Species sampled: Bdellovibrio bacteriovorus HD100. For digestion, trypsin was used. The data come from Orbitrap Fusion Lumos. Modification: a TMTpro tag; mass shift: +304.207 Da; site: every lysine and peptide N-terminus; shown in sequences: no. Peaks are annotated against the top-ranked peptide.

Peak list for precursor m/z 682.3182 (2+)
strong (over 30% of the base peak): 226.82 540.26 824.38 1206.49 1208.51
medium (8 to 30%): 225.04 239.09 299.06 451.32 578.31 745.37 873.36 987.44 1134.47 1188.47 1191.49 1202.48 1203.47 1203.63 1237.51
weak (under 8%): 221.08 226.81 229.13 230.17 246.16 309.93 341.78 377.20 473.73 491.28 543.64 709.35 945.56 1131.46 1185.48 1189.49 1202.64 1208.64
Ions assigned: 246.16 [y2+ +AR], 377.20 [y3+ +M], 540.26 [y4+ +Y], 873.36 [y7+ +SMD], 491.28 [b2+ +GE], 578.31 [b3+ +S], 709.35 [b4+ +M], 824.38 [b5+ +D], 987.44 [b6+ +Y], 229.13 [y2-NH3+]
Shortlist:
1. GESMDYMAR: 0.99
Modifications: only the fixed ones | Formula: C50[13C]7H91N13[15N]2O19S2 | Matched intensity: 29% | Backbone bonds with an ion: 6 of 8 | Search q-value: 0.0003 | Protein match: Uncharacterized protein (Bd3133, Q6MIM1) | Taxon: Bdellovibrio bacteriovorus | Measured neutral mass: 1362.622 Da | Order not shown by the fragments: G1-E2, A8-R9